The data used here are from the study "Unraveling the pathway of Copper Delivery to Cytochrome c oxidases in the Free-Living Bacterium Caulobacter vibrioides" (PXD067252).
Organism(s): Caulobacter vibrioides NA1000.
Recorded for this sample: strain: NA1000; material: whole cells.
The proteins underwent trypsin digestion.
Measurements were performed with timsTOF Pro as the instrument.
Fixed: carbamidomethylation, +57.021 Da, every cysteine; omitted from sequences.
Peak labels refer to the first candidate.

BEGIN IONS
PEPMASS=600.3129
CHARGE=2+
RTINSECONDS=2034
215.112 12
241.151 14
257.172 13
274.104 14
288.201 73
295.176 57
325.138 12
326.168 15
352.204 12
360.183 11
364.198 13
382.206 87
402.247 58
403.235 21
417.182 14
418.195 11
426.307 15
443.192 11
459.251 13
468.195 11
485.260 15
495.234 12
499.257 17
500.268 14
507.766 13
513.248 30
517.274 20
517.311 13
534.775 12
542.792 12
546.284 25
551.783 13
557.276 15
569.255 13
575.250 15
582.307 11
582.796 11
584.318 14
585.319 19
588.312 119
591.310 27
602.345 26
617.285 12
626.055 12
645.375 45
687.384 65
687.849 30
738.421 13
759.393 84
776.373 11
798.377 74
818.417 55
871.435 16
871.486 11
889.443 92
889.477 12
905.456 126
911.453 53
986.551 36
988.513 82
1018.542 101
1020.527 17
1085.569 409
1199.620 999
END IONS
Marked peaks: nothing assigned
Match: not identified